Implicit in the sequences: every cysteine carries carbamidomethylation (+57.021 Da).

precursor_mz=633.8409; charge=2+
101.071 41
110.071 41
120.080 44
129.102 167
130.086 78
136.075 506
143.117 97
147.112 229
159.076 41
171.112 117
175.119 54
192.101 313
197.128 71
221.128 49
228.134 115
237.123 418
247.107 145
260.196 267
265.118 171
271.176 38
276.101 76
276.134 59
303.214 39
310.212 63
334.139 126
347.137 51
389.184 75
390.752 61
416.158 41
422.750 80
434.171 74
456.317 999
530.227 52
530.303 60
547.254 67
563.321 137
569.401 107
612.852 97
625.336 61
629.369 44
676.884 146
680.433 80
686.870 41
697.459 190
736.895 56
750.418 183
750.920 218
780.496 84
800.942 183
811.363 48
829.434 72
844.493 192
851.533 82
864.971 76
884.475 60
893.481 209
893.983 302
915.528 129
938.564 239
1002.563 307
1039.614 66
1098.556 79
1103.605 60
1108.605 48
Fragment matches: 456.317 = y4 | 136.075 = Imm-Y | 237.123 = a2 | 1002.563 = y9 | 260.196 = y2 | 938.564 = y9-64 | 147.112 = y1 | 844.493 = y7 | 697.459 = y6 | 265.118 = b2 | 129.102 = y1-18 | 247.107 = b2-18 | 915.528 = y8 | 334.139 = b3-18 | 569.401 = y5 | 780.496 = y7-64 | 851.533 = y8-64 | 422.750 = y7^2 | 680.433 = y6-17 | 130.086 = y1-17 | 276.101 = int. M(ox)Q | 389.184 = int. M(ox)QI | 434.171 = int. SAM(ox)Q | 197.128 = int. PV | 1039.614 = y10-64 | 310.212 = int. IPV | 390.752 = y7-64^2 | 1103.605 = y10 | 347.137 = int. AM(ox)Q | 811.363 = b7 | 101.071 = Imm-Q | 159.076 = int. SA
Sequence: YTSAM(ox)QIPVLK
Confidence in the match: confident, 99%
PTMs: oxidation on M5
Formula: C57H95N13O17S
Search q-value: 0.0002
Cleavage: one end was not made by the enzyme

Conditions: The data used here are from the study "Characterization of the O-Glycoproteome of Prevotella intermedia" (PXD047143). The biological material was derived from Prevotella intermedia ATCC 25611 = DSM 20706. Cleavage enzyme: trypsin. MS instrument: Orbitrap Fusion Lumos.